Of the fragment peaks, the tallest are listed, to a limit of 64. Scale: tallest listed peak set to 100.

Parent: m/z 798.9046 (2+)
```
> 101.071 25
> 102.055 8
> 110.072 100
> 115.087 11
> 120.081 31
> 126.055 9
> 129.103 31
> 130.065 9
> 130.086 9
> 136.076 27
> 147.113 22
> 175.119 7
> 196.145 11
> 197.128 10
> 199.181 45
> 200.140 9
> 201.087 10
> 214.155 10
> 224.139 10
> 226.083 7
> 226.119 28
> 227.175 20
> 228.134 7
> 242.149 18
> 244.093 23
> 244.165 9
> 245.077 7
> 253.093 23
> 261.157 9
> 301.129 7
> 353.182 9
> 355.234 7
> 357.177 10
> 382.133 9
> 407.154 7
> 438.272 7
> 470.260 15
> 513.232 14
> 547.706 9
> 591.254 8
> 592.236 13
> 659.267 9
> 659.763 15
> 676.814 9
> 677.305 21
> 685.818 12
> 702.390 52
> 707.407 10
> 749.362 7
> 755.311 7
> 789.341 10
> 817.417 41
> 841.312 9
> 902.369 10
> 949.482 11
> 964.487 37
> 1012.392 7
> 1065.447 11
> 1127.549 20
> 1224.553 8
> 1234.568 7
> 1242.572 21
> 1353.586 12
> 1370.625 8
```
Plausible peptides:
#1 LLQDYFN(deam)GRDLNK, probability 99%
Formula: C71H109N19O23
Explained intensity: 55%
Bond coverage: 8 of 12
From protein: Heat shock 70 kDa protein 1-like (HSPA1L, P34931)
Location: 351-363
Residues the ladder does not order: G8-L11
Fragment annotation: 147.113 y1, 261.157 y2, 702.390 y6, 817.417 y7, 964.487 y8, 1127.549 y9, 1242.572 y10, 1370.625 y11, 685.818 y11^2, 227.175 b2, 355.234 b3, 470.260 b4, 129.103 y1-H2O, 130.086 y1-NH3, 1224.553 y10-H2O, 676.814 y11-H2O^2, 677.305 y11-NH3^2, 199.181 a2, 200.140 internal-LN-CO, 214.155 internal-LQ-CO, 228.134 internal-LN, 242.149 internal-LQ, 244.093 internal-QD, 357.177 internal-LQD, 407.154 internal-QDY, 101.071 imm(Q), 120.081 imm(F), 136.076 imm(Y)

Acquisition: Taxon: Homo sapiens. The sample: material: ejaculated spermatozoa. Protein digestion was performed with trypsin. Precursor fragmentation: HCD.